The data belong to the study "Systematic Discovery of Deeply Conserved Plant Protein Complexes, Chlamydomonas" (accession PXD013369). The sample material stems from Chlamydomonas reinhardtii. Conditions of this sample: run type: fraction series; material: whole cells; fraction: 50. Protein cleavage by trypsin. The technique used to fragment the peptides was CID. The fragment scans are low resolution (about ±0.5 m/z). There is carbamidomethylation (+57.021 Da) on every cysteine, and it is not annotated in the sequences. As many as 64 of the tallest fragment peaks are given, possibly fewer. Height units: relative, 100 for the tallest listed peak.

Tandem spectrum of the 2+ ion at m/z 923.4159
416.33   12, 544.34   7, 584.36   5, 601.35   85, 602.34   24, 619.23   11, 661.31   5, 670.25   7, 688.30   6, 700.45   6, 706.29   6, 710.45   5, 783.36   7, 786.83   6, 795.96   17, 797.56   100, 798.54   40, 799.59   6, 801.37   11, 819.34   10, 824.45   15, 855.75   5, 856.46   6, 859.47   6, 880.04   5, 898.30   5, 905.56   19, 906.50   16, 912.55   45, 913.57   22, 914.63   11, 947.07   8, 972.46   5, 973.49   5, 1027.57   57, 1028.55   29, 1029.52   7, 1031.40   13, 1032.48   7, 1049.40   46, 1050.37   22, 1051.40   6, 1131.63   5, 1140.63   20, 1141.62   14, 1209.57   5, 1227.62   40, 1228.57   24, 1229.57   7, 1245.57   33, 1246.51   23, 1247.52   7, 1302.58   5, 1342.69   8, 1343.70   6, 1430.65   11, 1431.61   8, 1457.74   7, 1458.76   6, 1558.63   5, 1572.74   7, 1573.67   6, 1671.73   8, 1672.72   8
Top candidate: SWDDDSLDDPVGQQLR, probability 0.99
Mods: none; Molecular formula: C77H116N22O31; Precursor mass error: -0.2 ppm; Bonds covered: 15 of 15; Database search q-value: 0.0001; Protein's organism: Chlamydomonas reinhardtii; Observed mass: 1844.817 Da
Ion assignments:
797.56,y(7)
601.35,y(5)
1027.57,y(9)
1049.40,b(9)
912.55,y(8)
798.54,y(7) isotope
1227.62,y(11)
1245.57,b(11)
1028.55,y(9) isotope
1228.57,y(11) isotope
602.34,y(5) isotope
1246.51,b(11) isotope
1050.37,b(9) isotope
913.57,y(8) isotope
1140.63,y(10)
1141.62,y(10) isotope
1031.40,b(9)-H2O
416.33,y(3)
619.23,b(5)
1430.65,b(13)
801.37,b(7)-H2O
819.34,b(7)
1671.73,b(15)
1431.61,b(13) isotope
1672.72,b(15) isotope
1342.69,y(12)
1572.74,y(14)
1032.48,b(9)-H2O isotope
544.34,y(4)
1457.74,y(13)
688.30,b(6)-H2O
1573.67,y(14) isotope
706.29,b(6)
786.83,y(14)^2
1343.70,y(12) isotope
1458.76,y(13) isotope
700.45,y(6)
1558.63,b(14)
880.04,y(15)^2
584.36,y(5)-NH3
1302.58,b(12)